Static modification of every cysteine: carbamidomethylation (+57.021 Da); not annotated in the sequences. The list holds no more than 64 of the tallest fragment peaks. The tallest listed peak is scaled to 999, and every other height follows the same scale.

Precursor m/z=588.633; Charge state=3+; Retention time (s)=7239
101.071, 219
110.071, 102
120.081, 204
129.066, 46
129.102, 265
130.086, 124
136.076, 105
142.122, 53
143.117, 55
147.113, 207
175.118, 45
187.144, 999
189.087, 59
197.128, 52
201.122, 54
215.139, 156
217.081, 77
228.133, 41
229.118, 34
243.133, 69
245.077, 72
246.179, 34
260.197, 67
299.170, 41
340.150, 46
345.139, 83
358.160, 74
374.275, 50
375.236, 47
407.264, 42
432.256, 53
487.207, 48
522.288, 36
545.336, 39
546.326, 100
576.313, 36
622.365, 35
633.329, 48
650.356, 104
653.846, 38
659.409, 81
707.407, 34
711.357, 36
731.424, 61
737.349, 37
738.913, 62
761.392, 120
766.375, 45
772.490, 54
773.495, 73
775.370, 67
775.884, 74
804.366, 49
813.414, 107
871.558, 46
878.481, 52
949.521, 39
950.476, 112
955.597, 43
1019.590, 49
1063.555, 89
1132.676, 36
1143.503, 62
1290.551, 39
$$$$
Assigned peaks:
y1: 147.113
y2: 260.197
y3: 407.264
y4: 522.288
y5: 650.356
y6: 813.414
y7: 950.476
y8: 1063.555
y12²⁺: 775.370
b2: 215.139
y1-H2O: 129.102
y1-NH3: 130.086
y5-NH3: 633.329
y12-H2O²⁺: 766.375
b2-H2O: 197.128
a2: 187.144
internal-DL-CO: 201.122
internal-ED-CO: 217.081
internal-DL: 229.118
internal-IE: 243.133
internal-ED: 245.077
internal-IED-H2O: 340.150
internal-IED: 358.160
imm Q: 101.071
imm H: 110.071
imm F: 120.081
imm Y: 136.076
Suggested sequence: TIEDLELHYQDFIK, confident
Modifications: none; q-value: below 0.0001
Probably mixed in: KFVGGSGQISEQIM(ox)VLLGDKVK [z=4] - y2 246.179, y3 374.275, b3 375.236, y5 546.326, b6 576.313, y6 659.409, b8 761.392, y7 772.490, y8 871.558

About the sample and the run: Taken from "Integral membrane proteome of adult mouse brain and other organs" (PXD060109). Taxon: Mus musculus. Conditions of this sample: genotype: wild type; material: intestine; extract: integral membrane fraction (carbonate-extracted); time: adult. Digest: trypsin.